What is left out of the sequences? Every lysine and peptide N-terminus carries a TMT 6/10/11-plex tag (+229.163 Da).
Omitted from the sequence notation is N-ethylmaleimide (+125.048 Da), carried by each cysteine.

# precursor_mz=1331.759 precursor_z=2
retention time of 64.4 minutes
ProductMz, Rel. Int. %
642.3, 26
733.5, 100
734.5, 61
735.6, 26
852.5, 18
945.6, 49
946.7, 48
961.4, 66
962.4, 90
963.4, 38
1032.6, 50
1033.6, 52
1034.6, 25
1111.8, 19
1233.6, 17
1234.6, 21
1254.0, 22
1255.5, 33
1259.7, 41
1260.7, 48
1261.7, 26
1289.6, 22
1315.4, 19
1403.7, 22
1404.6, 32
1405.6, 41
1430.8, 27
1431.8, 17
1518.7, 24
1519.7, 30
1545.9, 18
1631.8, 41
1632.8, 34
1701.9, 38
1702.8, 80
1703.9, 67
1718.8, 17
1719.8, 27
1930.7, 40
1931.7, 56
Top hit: LVAEGFDSANGINISPDKK
Probability correct: 0.90
PTMs: only the fixed ones; Molecular formula: C110[13C]12H199N26[15N]3O36; Monoisotopic mass: 2661.4946 Da; Matched intensity: 31%; From protein: Serum paraoxonase/arylesterase 2 (Pon2, Q62086); Residues: 214-232; Species: Mus musculus; Residues whose order the peaks leave open: L1-E4, G5-D7, S8-N10, G11-I12, N13-I14, P16-D17
Marked peaks: 642.3 -> b(4) | 733.5 -> y(2) | 734.5 -> y(2) iso1 | 945.6 -> y(4) | 961.4 -> b(7) | 1032.6 -> y(5) | 1233.6 -> b(10) | 1259.7 -> y(7) | 1403.7 -> b(12) | 1701.9 -> y(12)

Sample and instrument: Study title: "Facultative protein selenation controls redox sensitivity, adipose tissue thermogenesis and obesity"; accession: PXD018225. The sample was obtained from Mus musculus. The protease used was trypsin. Acquisition details: instrument LTQ Orbitrap Velos, fragmentation CID. MS2 resolution: low (0.5 m/z tolerance).